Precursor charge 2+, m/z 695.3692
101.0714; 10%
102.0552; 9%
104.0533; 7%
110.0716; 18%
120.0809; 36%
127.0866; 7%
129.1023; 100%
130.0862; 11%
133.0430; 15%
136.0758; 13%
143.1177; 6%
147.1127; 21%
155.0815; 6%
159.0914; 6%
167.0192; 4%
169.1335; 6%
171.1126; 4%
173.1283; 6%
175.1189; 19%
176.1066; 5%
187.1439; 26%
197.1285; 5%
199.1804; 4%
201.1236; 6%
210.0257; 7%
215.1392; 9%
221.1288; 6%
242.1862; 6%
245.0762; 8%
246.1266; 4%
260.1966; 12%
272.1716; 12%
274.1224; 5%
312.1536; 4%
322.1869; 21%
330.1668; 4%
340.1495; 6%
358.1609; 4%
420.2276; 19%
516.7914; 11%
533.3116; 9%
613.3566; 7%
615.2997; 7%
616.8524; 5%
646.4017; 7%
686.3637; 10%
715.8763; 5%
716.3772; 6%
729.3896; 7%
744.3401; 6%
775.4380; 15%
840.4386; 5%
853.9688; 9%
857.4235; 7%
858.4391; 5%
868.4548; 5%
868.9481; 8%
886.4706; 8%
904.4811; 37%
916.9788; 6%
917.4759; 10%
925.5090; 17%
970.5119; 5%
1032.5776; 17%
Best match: ESLREELIC(+57.02)LK, 90%
Chemical formula: C59H104N16O20S | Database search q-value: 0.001 | Source protein: Keratin, type I cuticular Ha4 (KRT34, O76011) | Residues: 181-191 | Protein's organism: Homo sapiens | Neutral mass: 1388.724 Da | Specificity: one end was not made by the enzyme
Ion assignments: 102.0552 a1; 129.1023 y1-H2O; 130.0862 y1-NH3; 133.0430 Imm-C(cam); 147.1127 y1; 242.1862 y2-H2O; 260.1966 y2; 312.1536 b3-H2O; 330.1668 b3; 420.2276 y3; 533.3116 y4; 646.4017 y5; 686.3637 precursor-H2O²⁺; 775.4380 y6; 886.4706 y7-H2O; 904.4811 y7; 970.5119 b8

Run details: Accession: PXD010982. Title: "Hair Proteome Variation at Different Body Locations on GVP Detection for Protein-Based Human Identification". Sample origin: Homo sapiens. The sample: material: hair. Protease: trypsin. The fragmentation method was HCD, and the measurements were made on Q Exactive.